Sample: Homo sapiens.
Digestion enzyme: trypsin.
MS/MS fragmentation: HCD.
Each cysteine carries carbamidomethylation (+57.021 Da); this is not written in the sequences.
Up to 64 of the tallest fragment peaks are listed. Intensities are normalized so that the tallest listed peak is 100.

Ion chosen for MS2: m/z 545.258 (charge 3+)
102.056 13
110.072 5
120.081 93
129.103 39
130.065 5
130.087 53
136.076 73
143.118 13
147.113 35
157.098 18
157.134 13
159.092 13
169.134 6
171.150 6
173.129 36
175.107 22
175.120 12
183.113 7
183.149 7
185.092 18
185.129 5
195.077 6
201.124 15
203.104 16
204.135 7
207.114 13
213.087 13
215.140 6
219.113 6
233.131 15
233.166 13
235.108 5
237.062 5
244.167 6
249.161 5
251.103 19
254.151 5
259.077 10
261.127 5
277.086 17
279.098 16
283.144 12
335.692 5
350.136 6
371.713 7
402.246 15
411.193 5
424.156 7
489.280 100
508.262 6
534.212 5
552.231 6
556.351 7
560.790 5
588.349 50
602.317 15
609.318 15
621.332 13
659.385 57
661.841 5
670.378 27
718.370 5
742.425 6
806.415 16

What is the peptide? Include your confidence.
TTDYAFEM[Oxidation]AVSNIR (confidence 0.99)

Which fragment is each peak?
y(4) = 489.280, imm F = 120.081, imm Y = 136.076, y(6) = 659.385, y(5) = 588.349, a(2) = 175.107, int. DY-CO = 251.103, b(2)-H2O = 185.092, int. EM[Oxidation] = 277.086, y(7) = 806.415, b(2) = 203.104, int. DY = 279.098, y(3) = 402.246, int. YA-CO = 207.114, imm E = 102.056, y(1) = 175.120, int. EM[Oxidation]-H2O = 259.077, int. FEM[Oxidation] = 424.156, y(7)-CH4SO = 742.425, int. DYA = 350.136, int. AF = 219.113, b(5) = 552.231, int. YA = 235.108